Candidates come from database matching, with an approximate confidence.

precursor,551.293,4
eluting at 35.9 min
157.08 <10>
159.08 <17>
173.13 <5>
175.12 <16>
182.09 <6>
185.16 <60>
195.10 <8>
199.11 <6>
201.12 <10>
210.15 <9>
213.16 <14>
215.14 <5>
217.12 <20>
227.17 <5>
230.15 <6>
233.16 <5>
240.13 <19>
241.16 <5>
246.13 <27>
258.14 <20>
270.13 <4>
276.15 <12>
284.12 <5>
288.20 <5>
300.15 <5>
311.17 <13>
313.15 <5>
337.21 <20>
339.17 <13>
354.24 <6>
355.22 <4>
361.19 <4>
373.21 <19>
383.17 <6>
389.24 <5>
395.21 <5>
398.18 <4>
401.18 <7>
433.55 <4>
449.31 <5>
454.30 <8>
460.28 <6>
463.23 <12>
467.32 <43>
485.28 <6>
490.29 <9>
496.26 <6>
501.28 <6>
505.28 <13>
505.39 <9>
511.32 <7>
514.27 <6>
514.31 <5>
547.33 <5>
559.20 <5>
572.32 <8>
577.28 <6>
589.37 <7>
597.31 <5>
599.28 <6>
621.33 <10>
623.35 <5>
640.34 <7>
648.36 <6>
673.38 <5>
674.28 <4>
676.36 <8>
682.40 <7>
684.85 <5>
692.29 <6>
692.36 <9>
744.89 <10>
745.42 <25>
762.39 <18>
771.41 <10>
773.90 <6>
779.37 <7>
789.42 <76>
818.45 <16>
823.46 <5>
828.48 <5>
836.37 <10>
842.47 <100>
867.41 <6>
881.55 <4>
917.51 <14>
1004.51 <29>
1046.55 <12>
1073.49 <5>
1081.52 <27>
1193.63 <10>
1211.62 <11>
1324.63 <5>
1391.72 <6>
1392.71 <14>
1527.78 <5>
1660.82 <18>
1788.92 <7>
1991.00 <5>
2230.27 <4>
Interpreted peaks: y2 +EK 276.15, y3 +I 389.24, y4 +T 490.29, y5 +M 621.33, y5^2 311.17, y6 +A 692.36, y7 +P 789.42, y7^2 395.21, y8 +K 917.51, y9 +E 1046.55, y10 +F 1193.63, y10^2 597.31, y12 +PT 1391.72, y13^2 +P 744.89, y15 +DG 1660.82, y16 +K 1788.92, b2 +LV 213.16, y2-18 258.14, y7-18 771.41, y14-18 1527.78, b10-18^2 496.26, a2 185.16, internal PAMT 401.18, internal PAMTI 514.27
Peptide: LVNSKDGPPTFEKPAMTIEK
Probability correct: 99%
Modifications: none | Chemical formula: C98H160N24O31S | Theoretical neutral mass: 2201.1402 Da | Backbone bonds with an ion: 14 of 19 | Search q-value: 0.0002 | Measured neutral mass: 2201.143 Da

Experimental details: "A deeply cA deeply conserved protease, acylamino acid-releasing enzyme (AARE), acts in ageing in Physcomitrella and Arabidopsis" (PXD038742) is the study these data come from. The study examines the role of acylamino acid-releasing enzymes (AARE), proteases acting on oxidized proteins, in plant ageing in the moss Physcomitrella and in Arabidopsis. Proteomics here covers immunoprecipitations of Citrine-tagged PpAARE isoforms from Physcomitrella protonema to identify the tagged protein and its interaction partners, including other AARE isoforms. Experimental condition: organism: Physcomitrella patens. The peptides come from proteins digested with trypsin. For these measurements the instrument was Q Exactive.